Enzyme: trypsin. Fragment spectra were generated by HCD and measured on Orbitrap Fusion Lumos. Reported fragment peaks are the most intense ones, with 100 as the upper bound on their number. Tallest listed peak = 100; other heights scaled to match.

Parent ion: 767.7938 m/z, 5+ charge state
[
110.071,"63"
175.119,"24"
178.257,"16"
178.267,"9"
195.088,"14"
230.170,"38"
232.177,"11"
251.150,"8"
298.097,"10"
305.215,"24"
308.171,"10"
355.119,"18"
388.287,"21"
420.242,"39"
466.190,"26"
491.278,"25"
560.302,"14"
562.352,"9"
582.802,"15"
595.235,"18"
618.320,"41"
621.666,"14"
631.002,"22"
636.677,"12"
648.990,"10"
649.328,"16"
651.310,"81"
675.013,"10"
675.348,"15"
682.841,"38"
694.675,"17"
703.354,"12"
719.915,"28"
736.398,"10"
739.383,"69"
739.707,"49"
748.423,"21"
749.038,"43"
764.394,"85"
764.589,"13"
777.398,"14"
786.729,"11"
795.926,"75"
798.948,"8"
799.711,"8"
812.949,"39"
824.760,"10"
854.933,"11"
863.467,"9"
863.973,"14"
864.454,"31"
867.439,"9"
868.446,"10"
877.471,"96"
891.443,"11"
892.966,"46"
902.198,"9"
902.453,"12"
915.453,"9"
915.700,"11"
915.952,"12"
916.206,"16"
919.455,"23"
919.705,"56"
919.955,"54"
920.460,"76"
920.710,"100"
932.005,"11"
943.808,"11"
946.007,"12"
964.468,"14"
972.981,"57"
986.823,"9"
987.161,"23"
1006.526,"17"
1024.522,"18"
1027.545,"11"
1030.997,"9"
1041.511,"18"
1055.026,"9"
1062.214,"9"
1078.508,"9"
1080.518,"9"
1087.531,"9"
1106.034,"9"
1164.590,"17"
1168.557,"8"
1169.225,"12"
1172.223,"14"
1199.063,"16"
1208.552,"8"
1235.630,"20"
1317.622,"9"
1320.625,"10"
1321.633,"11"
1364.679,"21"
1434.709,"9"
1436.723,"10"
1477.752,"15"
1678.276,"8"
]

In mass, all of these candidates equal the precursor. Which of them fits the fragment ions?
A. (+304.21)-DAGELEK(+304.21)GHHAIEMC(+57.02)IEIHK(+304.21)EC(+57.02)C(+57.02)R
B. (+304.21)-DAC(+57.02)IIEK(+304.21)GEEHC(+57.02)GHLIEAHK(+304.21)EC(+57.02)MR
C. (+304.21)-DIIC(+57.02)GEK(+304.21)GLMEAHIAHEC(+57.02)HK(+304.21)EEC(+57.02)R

The answer is B. Series b and y, matched ions: 8 for A, 40 for B and 3 for C.

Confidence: 99%
Explained peaks:
| m/z | ion |
|---|---|
| 110.071 | H immonium |
| 175.119 | y1 |
| 195.088 | internal-GH |
| 251.150 | internal-HL |
| 298.097 | internal-HC(+57.02) |
| 305.215 | intact tag |
| 308.171 | internal-GHL |
| 355.119 | internal-HC(+57.02)G |
| 420.242 | b1 |
| 466.190 | y3 |
| 491.278 | b2 |
| 562.352 | internal-EK(+304.21) |
| 582.802 | y6(2+) |
| 595.235 | y4 |
| 618.320 | y7(2+) |
| 631.002 | b11(3+) |
| 648.990 | y13(3+) |
| 649.328 | y13(3+)+i |
| 651.310 | b3 |
| 682.841 | y8(2+) |
| 694.675 | y14(3+) |
| 703.354 | b13(3+) |
| 719.915 | b7(2+) |
| 736.398 | a4 |
| 739.383 | y9(2+) |
| 748.423 | b8(2+) |
| 749.038 | b14(3+) |
| 764.394 | b4 |
| 786.729 | b15(3+) |
| 795.926 | y10(2+) |
| 799.711 | y17(3+) |
| 812.949 | b9(2+) |
| 864.454 | y11(2+) |
| 867.439 | b17(3+) |
| 877.471 | b5 |
| 892.966 | y12(2+) |
| 943.808 | y18(3+) |
| 964.468 | y13-17(2+) |
| 972.981 | y13(2+) |
| 986.823 | y19(3+) |
| 987.161 | y19(3+)+i |
| 1006.526 | b6 |
| 1024.522 | y20(3+) |
| 1027.545 | y5 |
| 1041.511 | y14(2+) |
| 1062.214 | y21(3+) |
| 1106.034 | y15(2+) |
| 1164.590 | y6 |
| 1199.063 | y17(2+) |
| 1235.630 | y7 |
| 1364.679 | y8 |
| 1477.752 | y9 |